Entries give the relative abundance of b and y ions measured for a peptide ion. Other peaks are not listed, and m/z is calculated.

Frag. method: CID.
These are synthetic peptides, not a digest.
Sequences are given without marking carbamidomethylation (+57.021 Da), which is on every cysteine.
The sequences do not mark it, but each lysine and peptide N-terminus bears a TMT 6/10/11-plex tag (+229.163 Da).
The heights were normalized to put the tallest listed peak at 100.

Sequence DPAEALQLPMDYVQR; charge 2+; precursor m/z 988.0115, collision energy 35
[303.178, 1] "y2"
[345.197, 58] "b1"
[402.246, 3] "y3"
[442.250, 5] "b2"
[454.718, 2] "y7(2+)"
[513.287, 24] "b3"
[565.309, 94] "y4"
[575.290, 1] "y9(2+)"
[642.330, 36] "b4"
[680.336, 8] "y5"
[713.367, 37] "b5"
[731.872, 2] "y12(2+)"
[767.390, 1] "y13(2+)"
[811.377, 3] "y6"
[815.917, 5] "y14(2+)"
[826.451, 32] "b6"
[908.429, 100] "y7"
[954.509, 72] "b7"
[1021.514, 37] "y8"
[1067.593, 73] "b8"
[1149.572, 26] "y9"
[1164.646, 2] "b9"
[1262.656, 18] "y10"
[1295.687, 3] "b10"
[1333.693, 30] "y11"
[1410.714, 40] "b11"
[1462.736, 7] "y12"
[1533.773, 1] "y13"
[1573.777, 3] "b12"
[1630.826, 68] "y14"
[1672.845, 3] "b13"
[1800.904, 4] "b14"

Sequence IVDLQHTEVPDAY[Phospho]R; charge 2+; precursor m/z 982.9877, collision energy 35
[343.254, 8] "b1"
[418.149, 2] "y2"
[442.323, 5] "b2"
[489.186, 100] "y3"
[515.716, 6] "y8(2+)"
[518.803, 1] "b7(2+)"
[557.350, 46] "b3"
[584.245, 1] "y9(2+)"
[604.213, 4] "y4"
[632.859, 4] "b9(2+)"
[648.274, 4] "y10(2+)"
[670.434, 12] "b4"
[701.265, 92] "y5"
[704.816, 7] "y11(2+)"
[738.898, 5] "b11(2+)"
[762.330, 3] "y12(2+)"
[774.417, 3] "b12(2+)"
[798.492, 21] "b5"
[800.334, 31] "y6"
[811.864, 4] "y13(2+)"
[895.932, 7] "b13(2+)"
[929.376, 37] "y7"
[935.551, 61] "b6"
[1030.424, 16] "y8"
[1036.599, 5] "b7"
[1165.641, 27] "b8"
[1167.483, 15] "y9"
[1264.710, 67] "b9"
[1295.542, 1] "y10"
[1361.763, 4] "b10"
[1408.626, 32] "y11"
[1476.790, 18] "b11"
[1523.653, 9] "y12"
[1622.721, 8] "y13"
[1790.856, 6] "b13"

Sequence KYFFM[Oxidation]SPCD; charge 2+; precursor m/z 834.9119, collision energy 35
[294.075, 16] "y2"
[391.128, 93] "y3"
[478.160, 25] "y4"
[522.818, 35] "b4(2+)"
[587.428, 35] "b1"
[596.335, 32] "b5(2+)"
[625.196, 12] "y5"
[639.852, 62] "b6(2+)"
[688.378, 5] "b7(2+)"
[750.491, 23] "b2"
[768.393, 100] "b8(2+)"
[772.264, 7] "y6"
[897.560, 35] "b3"
[919.332, 5] "y7"
[1044.628, 48] "b4"
[1082.396, 7] "y8"
[1191.664, 33] "b5"
[1278.696, 56] "b6"
[1375.748, 3] "b7"

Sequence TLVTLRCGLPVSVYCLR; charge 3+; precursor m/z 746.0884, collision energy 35
[288.203, 7] "y2"
[331.218, 14] "b1"
[444.302, 16] "b2"
[448.234, 9] "y3"
[457.305, 35] "b6(2+)"
[497.263, 12] "y8(2+)"
[537.321, 14] "b7(2+)"
[543.370, 21] "b3"
[553.805, 5] "y9(2+)"
[565.831, 28] "b8(2+)"
[611.297, 14] "y4"
[622.373, 56] "b9(2+)"
[644.418, 35] "b4"
[662.331, 9] "y11(2+)"
[670.900, 26] "b10(2+)"
[710.365, 100] "y5"
[720.434, 67] "b11(2+)"
[740.382, 33] "y12(2+)"
[757.502, 12] "b5"
[763.950, 47] "b12(2+)"
[796.924, 12] "y13(2+)"
[797.397, 49] "y6"
[813.484, 42] "b13(2+)"
[847.447, 26] "y14(2+)"
[895.016, 35] "b14(2+)"
[896.466, 42] "y7"
[896.982, 26] "y15(2+)"
[953.524, 58] "y16(2+)"
[975.031, 63] "b15(2+)"
[993.519, 93] "y8"
[1031.573, 65] "b16(2+)"
[1106.603, 5] "y9"
[1130.655, 5] "b8"
[1163.624, 12] "y10"
[1243.739, 16] "b9"
[1323.655, 16] "y11"

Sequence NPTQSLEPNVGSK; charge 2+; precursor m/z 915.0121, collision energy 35
[344.213, 19] "b1"
[376.276, 5] "y1"
[441.266, 2] "b2"
[463.308, 5] "y2"
[520.329, 19] "y3"
[542.314, 4] "b3"
[619.398, 6] "y4"
[670.372, 12] "b4"
[733.441, 4] "y5"
[743.409, 5] "y12(2+)"
[757.404, 10] "b5"
[830.493, 100] "y6"
[870.488, 15] "b6"
[959.536, 18] "y7"
[999.531, 65] "b7"
[1072.620, 8] "y8"
[1096.584, 1] "b8"
[1159.652, 13] "y9"
[1210.627, 7] "b9"
[1287.711, 5] "y10"
[1309.695, 9] "b10"
[1366.716, 3] "b11"
[1388.758, 2] "y11"
[1453.748, 2] "b12"
[1485.811, 23] "y12"

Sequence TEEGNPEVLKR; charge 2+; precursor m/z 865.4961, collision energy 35
[331.218, 15] "b1"
[460.260, 35] "b2"
[485.816, 7] "y6(2+)"
[532.377, 9] "y2"
[542.837, 7] "y7(2+)"
[571.348, 36] "y8(2+)"
[589.303, 58] "b3"
[635.869, 25] "y9(2+)"
[645.461, 20] "y3"
[646.325, 19] "b4"
[700.391, 36] "y10(2+)"
[744.529, 66] "y4"
[760.367, 100] "b5"
[778.440, 59] "b10(2+)"
[873.572, 6] "y5"
[970.625, 86] "y6"
[986.463, 54] "b7"
[1084.668, 15] "y7"
[1085.531, 19] "b8"
[1141.689, 65] "y8"
[1198.615, 11] "b9"
[1270.732, 29] "y9"
[1399.774, 17] "y10"
[1555.873, 32] "b10"

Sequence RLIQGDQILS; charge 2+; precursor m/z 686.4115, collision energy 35
[386.271, 2] "b1"
[456.777, 45] "b6(2+)"
[460.277, 2] "y4"
[499.355, 2] "b2"
[520.806, 25] "b7(2+)"
[577.348, 79] "b8(2+)"
[612.439, 6] "b3"
[633.890, 100] "b9(2+)"
[740.498, 4] "b4"
[760.384, 1] "y7"
[912.546, 12] "b6"
[1040.605, 5] "b7"
[1153.689, 6] "b8"

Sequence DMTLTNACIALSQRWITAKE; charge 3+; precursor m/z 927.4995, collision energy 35
[345.197, 39] "b1"
[476.238, 22] "b2"
[488.787, 22] "y6(2+)"
[505.318, 27] "y2"
[566.837, 12] "y7(2+)"
[576.355, 22] "y3"
[577.285, 37] "b3"
[630.867, 5] "y8(2+)"
[674.383, 15] "y9(2+)"
[677.403, 59] "y4"
[690.369, 32] "b4"
[730.925, 15] "y10(2+)"
[766.443, 27] "y11(2+)"
[790.487, 34] "y5"
[791.417, 37] "b5"
[822.985, 22] "y12(2+)"
[903.001, 59] "y13(2+)"
[905.460, 37] "b6"
[938.519, 5] "y14(2+)"
[976.497, 68] "b7"
[996.006, 44] "b15(2+)"
[1046.065, 63] "y16(2+)"
[1052.548, 22] "b16(2+)"
[1103.072, 66] "b17(2+)"
[1132.668, 7] "y7"
[1136.528, 24] "b8"
[1138.590, 32] "b18(2+)"
[1153.130, 66] "y18(2+)"
[1218.651, 100] "y19(2+)"
[1249.612, 20] "b9"
[1260.726, 5] "y8"
[1317.219, 5] "b19(2+)"
[1320.649, 15] "b10"
[1347.758, 17] "y9"
[1433.733, 17] "b11"
[1460.842, 10] "y10"
[1520.765, 5] "b12"
[1531.879, 10] "y11"

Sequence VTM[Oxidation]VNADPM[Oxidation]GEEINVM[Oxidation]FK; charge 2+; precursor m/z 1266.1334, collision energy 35
[670.380, 4] "y3"
[676.390, 4] "b4"
[790.433, 4] "b5"
[861.470, 8] "b6"
[883.491, 8] "y5"
[976.497, 100] "b7"
[977.976, 25] "y15(2+)"
[996.575, 4] "y6"
[1125.618, 4] "y7"
[1555.770, 67] "y11"

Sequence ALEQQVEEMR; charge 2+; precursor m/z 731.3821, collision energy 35
[301.207, 47] "b1"
[306.159, 53] "y2"
[414.291, 27] "b2"
[435.202, 22] "y3"
[460.219, 1] "y7(2+)"
[543.334, 49] "b3"
[564.245, 7] "y4"
[581.282, 1] "y9(2+)"
[663.313, 15] "y5"
[671.393, 20] "b4"
[791.372, 7] "y6"
[799.451, 40] "b5"
[898.520, 37] "b6"
[919.430, 44] "y7"
[1027.562, 59] "b7"
[1048.473, 32] "y8"
[1156.605, 100] "b8"
[1161.557, 45] "y9"
[1287.645, 24] "b9"